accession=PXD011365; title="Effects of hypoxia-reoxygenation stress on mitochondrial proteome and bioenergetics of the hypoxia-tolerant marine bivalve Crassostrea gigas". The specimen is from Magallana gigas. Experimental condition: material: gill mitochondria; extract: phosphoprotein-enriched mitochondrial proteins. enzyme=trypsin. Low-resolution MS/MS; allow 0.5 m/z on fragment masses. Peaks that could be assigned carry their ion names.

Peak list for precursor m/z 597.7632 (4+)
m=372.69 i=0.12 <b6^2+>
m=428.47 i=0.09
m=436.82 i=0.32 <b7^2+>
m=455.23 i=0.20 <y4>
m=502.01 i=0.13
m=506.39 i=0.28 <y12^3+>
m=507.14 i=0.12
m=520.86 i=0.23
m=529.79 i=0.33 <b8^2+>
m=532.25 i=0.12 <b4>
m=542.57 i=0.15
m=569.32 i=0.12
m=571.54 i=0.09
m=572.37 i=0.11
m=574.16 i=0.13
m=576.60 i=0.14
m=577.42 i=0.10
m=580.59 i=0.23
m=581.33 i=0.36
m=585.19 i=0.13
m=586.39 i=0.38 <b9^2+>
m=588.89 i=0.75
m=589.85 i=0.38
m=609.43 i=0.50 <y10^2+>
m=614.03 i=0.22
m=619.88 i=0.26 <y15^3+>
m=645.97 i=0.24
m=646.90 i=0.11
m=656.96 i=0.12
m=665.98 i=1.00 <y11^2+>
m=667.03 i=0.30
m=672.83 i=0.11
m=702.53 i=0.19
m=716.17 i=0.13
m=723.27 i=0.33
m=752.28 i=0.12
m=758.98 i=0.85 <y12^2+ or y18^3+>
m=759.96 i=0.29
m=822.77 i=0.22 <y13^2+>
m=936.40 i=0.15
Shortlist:
1) NKEC(cam)PDQWLDRDDTC(cam)PNPK (fairly high)
Modifications: carbamidomethylation on C4 and carbamidomethylation on C15
Chemical formula: C98H150N30O36S2
Backbone bonds with an ion: 6 of 18
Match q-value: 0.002
Order not fixed by the main ion series: N1-C4, P5-D6, D10-C15, P16-K19